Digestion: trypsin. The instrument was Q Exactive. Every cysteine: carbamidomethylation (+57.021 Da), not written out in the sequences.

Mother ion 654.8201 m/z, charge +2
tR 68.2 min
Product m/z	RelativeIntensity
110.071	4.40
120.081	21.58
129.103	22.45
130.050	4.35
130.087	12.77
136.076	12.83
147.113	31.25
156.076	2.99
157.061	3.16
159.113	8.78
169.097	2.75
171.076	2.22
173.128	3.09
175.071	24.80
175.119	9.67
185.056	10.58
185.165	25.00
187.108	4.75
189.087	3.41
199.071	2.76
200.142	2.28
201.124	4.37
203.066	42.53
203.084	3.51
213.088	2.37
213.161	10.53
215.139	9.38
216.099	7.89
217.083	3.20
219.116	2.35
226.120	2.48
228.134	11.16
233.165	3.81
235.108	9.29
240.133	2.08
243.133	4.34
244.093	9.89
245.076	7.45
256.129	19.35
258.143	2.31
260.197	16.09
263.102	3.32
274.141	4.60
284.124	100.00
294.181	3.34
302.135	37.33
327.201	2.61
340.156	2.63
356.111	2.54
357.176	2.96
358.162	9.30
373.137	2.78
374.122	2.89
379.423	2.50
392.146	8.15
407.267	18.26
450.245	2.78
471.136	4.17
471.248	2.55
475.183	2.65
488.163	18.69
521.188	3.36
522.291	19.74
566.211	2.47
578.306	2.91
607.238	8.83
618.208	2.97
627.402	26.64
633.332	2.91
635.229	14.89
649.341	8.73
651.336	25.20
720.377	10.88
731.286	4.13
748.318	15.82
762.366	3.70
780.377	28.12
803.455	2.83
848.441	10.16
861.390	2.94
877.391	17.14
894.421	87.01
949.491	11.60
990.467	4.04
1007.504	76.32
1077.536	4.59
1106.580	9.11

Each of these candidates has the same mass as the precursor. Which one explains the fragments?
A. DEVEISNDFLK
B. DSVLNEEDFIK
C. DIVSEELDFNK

Candidate B.

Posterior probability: 0.99
Identified fragments: 120.08 imm. F, 129.10 y1-H2O, 130.09 y1-NH3, 147.11 y1, 159.11 int(SV-CO), 169.10 int(SV-H2O), 175.07 a2, 185.06 b2-H2O, 185.17 int(VL-CO), 187.11 int(SV), 203.07 b2, 213.16 int(VL), 216.10 int(NE-CO), 217.08 int(ED-CO), 228.13 int(LN), 235.11 int(DF-CO), 244.09 int(NE), 245.08 int(ED), 260.20 y2, 263.10 int(DF), 274.14 a3, 284.12 b3-H2O, 302.14 b3, 327.20 int(VLN), 356.11 int(EED-H2O), 357.18 int(LNE), 373.14 int(NEE), 374.12 int(EED), 392.15 int(EDF), 407.27 y3, 488.16 int(NEED), 521.19 int(EEDF), 522.29 y4, 651.34 y5, 762.37 y6-H2O, 780.38 y6, 877.39 y7-NH3, 894.42 y7, 1007.50 y8, 1106.58 y9
Likely also present: IEDLSSQLQTQAAQQFR/3 at m/z 655.00, with 175.12 y1, 243.13 b2, 358.16 b3, 450.25 y3, 471.25 b4, 578.31 y4, 649.34 y5, 720.38 y6, 848.44 y7, 949.49 y8